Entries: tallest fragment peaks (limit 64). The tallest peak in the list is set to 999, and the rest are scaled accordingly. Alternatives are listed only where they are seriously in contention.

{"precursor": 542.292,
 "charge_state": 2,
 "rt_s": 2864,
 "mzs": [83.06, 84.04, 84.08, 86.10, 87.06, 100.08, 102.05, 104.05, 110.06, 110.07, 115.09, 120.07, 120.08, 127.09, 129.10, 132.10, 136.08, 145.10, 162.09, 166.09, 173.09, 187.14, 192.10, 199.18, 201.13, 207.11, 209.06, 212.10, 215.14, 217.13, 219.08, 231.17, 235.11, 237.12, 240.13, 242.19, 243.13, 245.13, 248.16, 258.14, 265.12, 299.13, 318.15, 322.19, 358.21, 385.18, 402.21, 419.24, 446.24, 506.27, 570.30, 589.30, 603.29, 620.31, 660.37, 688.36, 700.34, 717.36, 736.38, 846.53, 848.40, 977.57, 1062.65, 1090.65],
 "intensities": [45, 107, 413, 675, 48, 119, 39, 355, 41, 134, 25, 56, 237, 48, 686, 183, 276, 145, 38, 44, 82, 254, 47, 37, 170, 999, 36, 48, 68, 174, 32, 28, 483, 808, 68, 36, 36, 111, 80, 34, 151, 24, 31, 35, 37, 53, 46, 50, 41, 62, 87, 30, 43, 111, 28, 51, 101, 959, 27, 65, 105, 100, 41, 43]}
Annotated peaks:
mz,ion
237.12,a2+
86.10,immonium L/I
84.08,immonium K-NH3
104.05,immonium M
136.08,immonium Y
132.10,y1+
265.12,b2+
84.04,immonium E-H2O
688.36,y6-H2O+
446.24,internal-KSMV
102.05,immonium E
318.15,internal-SMV
231.17,y2+
Best match: TYLEKSMVL, 0.75
Measured neutral mass: 1082.569 Da

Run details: The sample comes from Homo sapiens. Immunopeptidomics study profiling the HLA class I ligandome (peptides presented by HLA class I) of the colorectal cancer cell line HCT15 carrying beta-2-microglobulin (HCT15/b2m). HLA class I complexes were immunoprecipitated with the W6/32 antibody and the eluted peptides analysed by LC-MS/MS; a single run is deposited. No protease was used to prepare these peptides. Measurements were performed with Q Exactive as the instrument.